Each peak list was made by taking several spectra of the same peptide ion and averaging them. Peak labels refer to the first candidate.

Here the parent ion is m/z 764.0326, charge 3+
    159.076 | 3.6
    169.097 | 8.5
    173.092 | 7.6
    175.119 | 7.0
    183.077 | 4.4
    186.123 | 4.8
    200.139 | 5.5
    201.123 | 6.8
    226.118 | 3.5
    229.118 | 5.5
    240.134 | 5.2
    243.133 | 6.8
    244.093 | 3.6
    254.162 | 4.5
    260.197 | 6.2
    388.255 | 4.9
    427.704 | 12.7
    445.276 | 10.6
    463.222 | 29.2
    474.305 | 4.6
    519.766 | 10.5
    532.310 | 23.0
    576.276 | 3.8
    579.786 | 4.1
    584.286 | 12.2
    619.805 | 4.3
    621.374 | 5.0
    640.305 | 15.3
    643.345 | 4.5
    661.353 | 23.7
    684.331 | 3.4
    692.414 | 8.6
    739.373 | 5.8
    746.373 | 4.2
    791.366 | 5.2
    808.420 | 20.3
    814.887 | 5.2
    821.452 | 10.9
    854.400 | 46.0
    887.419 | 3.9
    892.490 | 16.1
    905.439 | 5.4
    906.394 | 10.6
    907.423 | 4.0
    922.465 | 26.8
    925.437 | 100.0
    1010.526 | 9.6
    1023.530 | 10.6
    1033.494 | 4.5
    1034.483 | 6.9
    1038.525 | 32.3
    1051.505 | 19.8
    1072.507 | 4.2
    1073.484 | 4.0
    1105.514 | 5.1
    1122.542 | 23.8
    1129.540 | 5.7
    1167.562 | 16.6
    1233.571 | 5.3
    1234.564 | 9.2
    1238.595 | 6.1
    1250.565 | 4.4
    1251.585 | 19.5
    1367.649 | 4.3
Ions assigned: 260.197 = y2, 388.255 = y4, 445.276 = y5, 532.310 = y6, 661.353 = y7, 808.420 = y8, 254.162 = b2, 640.305 = b6, 739.373 = b7, 854.400 = b8, 427.704 = b8++, 925.437 = b9, 463.222 = b9++, 1038.525 = b10, 519.766 = b10++, 1167.562 = b11, 584.286 = b11++, 1238.595 = b12, 619.805 = b12++, 1367.649 = b13, 684.331 = b13++, 643.345 = y7-H2O, 905.439 = y9-H2O, 1034.483 = y10-H2O, 1105.514 = y11-H2O, 1234.564 = y12-H2O, 907.423 = b9-H2O, 1010.526 = a10, 243.133 = internal IE
Rank 1: RPPSSDVDAIEAEN[Deamidated]FESGGALK, 0.99
PTMs: deamidation on N14
From protein: ECF RNA polymerase sigma-E factor (rpoE, P0AGB6)
Position in protein: 92-113
Organism: Escherichia coli

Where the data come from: The biological material was derived from Escherichia coli. Tandem mass spectra were obtained by HCD.